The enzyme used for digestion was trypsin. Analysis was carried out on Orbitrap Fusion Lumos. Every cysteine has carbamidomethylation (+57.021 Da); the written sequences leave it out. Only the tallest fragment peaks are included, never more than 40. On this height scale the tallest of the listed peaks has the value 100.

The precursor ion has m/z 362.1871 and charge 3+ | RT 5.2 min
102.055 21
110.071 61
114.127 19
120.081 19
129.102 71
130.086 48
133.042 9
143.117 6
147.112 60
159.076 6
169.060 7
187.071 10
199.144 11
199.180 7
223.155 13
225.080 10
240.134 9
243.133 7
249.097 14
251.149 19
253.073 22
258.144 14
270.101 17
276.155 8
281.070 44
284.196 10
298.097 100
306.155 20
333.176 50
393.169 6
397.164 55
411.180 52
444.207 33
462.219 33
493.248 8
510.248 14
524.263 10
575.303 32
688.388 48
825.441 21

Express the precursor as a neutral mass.
Mass (neutral) 1083.539 Da, computed as (m/z − 1.00728) × 3.

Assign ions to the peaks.
immonium E: 102.055
immonium H: 110.071
y1-H2O: 129.102
y1-NH3: 130.086
immonium C(cam): 133.042
y1: 147.112
internal EG-CO: 159.076
internal EG-H2O: 169.060
internal EG: 187.071
internal HL-CO: 223.155
internal LE: 243.133
internal HL: 251.149
y2-H2O: 258.144
internal CH-CO: 270.101
y2: 276.155
internal CH: 298.097
y3: 333.176
b3: 397.164
internal CHL: 411.180
y4-H2O: 444.207
y4: 462.219
b4: 510.248
internal CHLL: 524.263
y5: 575.303
y6: 688.388
y7: 825.441

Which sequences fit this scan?
VCHLLEGEK
Match confidence: 0.99

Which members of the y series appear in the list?
y1, y2, y3, y4, y5, y6 and y7.

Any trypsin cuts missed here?
Zero.

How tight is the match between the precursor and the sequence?
Taking 362.1867 as the calculated m/z, the error equals +1.1 ppm.

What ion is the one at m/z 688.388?
For m/z 688.388, the assignment is y6: the last 6 residues (LLEGEK), charge 1+.